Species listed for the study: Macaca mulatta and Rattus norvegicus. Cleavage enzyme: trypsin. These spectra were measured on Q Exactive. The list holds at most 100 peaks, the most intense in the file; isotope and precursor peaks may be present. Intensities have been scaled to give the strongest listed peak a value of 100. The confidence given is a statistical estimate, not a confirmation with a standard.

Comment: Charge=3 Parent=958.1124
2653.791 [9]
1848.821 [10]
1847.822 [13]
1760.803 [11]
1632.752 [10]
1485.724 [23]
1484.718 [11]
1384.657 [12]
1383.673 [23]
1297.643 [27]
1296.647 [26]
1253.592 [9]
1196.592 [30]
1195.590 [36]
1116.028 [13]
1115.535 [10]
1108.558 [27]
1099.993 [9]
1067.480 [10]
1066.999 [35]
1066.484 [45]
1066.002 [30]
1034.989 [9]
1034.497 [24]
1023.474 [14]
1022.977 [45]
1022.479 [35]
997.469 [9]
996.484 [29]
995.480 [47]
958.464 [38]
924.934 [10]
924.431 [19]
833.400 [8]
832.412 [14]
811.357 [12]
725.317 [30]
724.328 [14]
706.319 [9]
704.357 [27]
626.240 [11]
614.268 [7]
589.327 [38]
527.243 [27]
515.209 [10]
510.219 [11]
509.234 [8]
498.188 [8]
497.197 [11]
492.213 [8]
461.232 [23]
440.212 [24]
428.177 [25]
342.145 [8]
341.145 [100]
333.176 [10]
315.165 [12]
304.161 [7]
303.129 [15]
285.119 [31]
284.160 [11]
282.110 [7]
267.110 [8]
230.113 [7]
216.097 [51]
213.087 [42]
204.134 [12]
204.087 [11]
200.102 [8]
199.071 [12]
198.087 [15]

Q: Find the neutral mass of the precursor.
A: Computed: 2871.315 Da. Method: (m/z − 1.00728) × 3.

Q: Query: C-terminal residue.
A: Lysine (K).

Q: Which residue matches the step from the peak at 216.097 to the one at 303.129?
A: The separation is 87.032, consistent with serine (S) at residue mass 87.032.

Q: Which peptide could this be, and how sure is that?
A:
1. QSSPDQVSPVSEM[Oxidation]TSTSLYQDKQEGK (high)

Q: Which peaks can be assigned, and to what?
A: 341.145 -> internal PDQ, 216.097 -> b2+, 995.480 -> y8+, 1022.977 -> y18++ isotope, 213.087 -> internal PD, 589.327 -> y5+, 1195.590 -> y10+, 1022.479 -> y18++, 285.119 -> b3-H2O+, 725.317 -> b7-NH3+, 1196.592 -> y10+ isotope, 1066.002 -> y19++, 996.484 -> y8+ isotope, 704.357 -> y6+, 1108.558 -> y9+, 1297.643 -> y11+ isotope, 527.243 -> internal PDQVS, 1296.647 -> y11+, 428.177 -> internal SPDQ, 440.212 -> internal PDQV, 461.232 -> y4+, 1383.673 -> y12+, 924.431 -> y16++, 198.087 -> b2-H2O+, 303.129 -> b3+, 1023.474 -> y18++ 2nd isotope, 724.328 -> b7-H2O+, 832.412 -> y7+, 1847.822 -> y16+, 1116.028 -> y20++ isotope, 811.357 -> b8-H2O+, 199.071 -> b2-NH3+, 204.134 -> y2+, 315.165 -> y3-H2O+, 1484.718 -> y13+, 497.197 -> b5-H2O+, 284.160 -> internal VSP, 626.240 -> b6-NH3+, 1760.803 -> y15+, 1115.535 -> y20++, 1848.821 -> y16+ isotope, 515.209 -> b5+, 333.176 -> y3+, 924.934 -> y16++ isotope, 498.188 -> b5-NH3+, 342.145 -> internal PDQ isotope